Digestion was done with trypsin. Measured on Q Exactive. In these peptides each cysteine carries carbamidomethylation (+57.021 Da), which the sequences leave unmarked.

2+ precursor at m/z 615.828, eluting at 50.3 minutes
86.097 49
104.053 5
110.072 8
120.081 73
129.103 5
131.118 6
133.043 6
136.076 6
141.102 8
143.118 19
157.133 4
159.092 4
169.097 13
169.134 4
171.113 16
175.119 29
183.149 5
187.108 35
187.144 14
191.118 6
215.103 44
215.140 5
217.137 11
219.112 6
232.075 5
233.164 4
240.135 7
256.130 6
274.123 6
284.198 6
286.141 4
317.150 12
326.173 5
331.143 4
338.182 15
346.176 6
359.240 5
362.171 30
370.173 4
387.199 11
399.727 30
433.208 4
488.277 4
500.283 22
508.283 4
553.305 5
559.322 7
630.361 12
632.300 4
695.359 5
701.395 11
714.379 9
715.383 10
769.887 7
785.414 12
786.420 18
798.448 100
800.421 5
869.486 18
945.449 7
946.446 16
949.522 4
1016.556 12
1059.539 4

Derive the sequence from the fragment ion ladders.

Neutral mass 1229.641 Da (precursor m/z 615.828, 2+).

y series, C-terminal end first, starting from the mass of water plus a proton (19.018):
y1 175.119: +156.101 = R
y3 359.240: +184.121 = a mass that would fit A + L/I
y4 488.277: +129.037 = E
y5 559.322: +71.045 = A
y6 630.361: +71.039 = A
y7 701.395: +71.034 = A
y8 798.448: +97.053 = P
y9 869.486: +71.038 = A
y10 1016.556: +147.070 = F
What is left from the last y ion to MH+: 214.09 = a mass that would fit D + V

In the b series, reading runs from the N-terminus and begins at a proton (1.007):
b2 215.103: +214.096 = a mass that would fit D + V
b3 362.171: +147.068 = F
b4 433.208: +71.037 = A

What the steps support is <214.096>FAPAAAE<184.121>R; they leave the rest open.

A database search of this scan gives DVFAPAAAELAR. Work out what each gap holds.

DV weighs 214.095, for the gap of 214.096.
LA weighs 184.121, for the gap of 184.121.
The peptide's calculated mass is 1229.640 Da.

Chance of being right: 99%
Fragment ions: 86.10 [imm. L/I], 120.08 [imm. F], 141.10 [int(AP-28)], 169.10 [int(AP)], 175.12 [y1], 187.11 [a2], 191.12 [int(FA-28)], 215.10 [b2], 219.11 [int(FA)], 240.14 [int(APA)], 359.24 [y3], 362.17 [b3], 399.73 [y8^2+], 433.21 [b4], 488.28 [y4], 559.32 [y5], 630.36 [y6], 701.40 [y7], 798.45 [y8], 869.49 [y9], 1016.56 [y10]